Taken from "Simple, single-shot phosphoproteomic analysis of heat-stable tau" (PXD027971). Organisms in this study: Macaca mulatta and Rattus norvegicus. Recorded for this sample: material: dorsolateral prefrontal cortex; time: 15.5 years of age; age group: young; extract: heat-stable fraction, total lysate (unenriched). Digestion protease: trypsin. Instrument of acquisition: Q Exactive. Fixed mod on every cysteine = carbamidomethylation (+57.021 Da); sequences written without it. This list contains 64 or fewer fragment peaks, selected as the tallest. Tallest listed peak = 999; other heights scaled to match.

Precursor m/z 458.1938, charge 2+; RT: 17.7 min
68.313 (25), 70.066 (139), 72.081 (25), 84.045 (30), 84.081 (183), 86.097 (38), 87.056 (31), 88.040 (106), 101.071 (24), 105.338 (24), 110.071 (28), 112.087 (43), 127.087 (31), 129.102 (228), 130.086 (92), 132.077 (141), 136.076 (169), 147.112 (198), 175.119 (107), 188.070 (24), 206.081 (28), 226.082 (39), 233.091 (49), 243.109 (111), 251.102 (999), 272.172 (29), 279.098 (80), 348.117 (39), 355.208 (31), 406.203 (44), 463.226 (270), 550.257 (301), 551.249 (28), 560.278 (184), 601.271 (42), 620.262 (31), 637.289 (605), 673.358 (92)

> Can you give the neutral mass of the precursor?
The m/z less the proton mass (1.00728), all multiplied by 2, is 914.373 Da.

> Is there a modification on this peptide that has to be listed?
No, none.

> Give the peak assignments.
175.119 [y1 +R], 406.203 [y4 +GSS], 463.226 [y5 +G], 550.257 [y6 +S], 637.289 [y7 +S], 279.098 [b2 +DY], 620.262 [y7-NH3], 348.117 [b3-H2O], 88.040 [a1], 251.102 [a2], 112.087 [Imm-R-NH3], 136.076 [Imm-Y]

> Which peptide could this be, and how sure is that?
1. DYSSGGSSR | almost certain, 99%